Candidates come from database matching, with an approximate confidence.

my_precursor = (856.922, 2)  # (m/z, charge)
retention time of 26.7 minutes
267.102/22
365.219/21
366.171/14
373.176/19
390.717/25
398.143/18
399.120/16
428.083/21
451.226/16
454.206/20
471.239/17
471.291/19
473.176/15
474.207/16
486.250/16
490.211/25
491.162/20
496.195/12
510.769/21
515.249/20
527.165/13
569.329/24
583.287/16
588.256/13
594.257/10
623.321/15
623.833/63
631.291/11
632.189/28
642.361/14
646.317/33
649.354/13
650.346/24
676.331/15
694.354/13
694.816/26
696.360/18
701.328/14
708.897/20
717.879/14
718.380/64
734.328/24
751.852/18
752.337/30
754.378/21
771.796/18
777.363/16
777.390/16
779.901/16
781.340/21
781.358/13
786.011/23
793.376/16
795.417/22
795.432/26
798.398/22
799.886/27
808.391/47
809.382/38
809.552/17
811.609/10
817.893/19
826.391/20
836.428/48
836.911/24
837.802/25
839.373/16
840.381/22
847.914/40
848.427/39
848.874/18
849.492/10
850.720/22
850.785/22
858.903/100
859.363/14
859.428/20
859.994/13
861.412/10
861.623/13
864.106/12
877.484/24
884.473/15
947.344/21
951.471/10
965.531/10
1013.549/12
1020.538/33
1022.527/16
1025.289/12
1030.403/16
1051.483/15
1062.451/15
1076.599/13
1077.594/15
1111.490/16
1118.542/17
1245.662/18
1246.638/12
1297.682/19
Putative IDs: {"YDHTLAHIC[Carbamidomethyl]GGTLVR": 0.90}
Elemental formula: C74H117N23O22S; Share of listed intensity explained: 10%; Bond coverage: 5 of 14; Order taken from the database: Y1-D2, T4-A6, H7-I8, G10-R15
Annotation: b3-H2O at 398.143 | y4-NH3 at 471.291 | y12²⁺ at 649.354 | b6 at 701.328 | y13²⁺ at 717.879 | p-H2O²⁺ at 847.914 | p-NH3²⁺ at 848.427 | b8 at 951.471 | b9 at 1111.490 | y12 at 1297.682

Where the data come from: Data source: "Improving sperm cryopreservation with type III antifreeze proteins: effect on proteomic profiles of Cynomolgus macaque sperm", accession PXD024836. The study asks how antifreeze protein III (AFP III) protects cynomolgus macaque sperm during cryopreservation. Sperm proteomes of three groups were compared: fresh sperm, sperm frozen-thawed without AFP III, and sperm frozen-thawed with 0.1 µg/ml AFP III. Sample conditions: organism: Macaca fascicularis; material: sperm. Proteins were cut into peptides with trypsin. The experiment used timsTOF Pro as its mass spectrometer.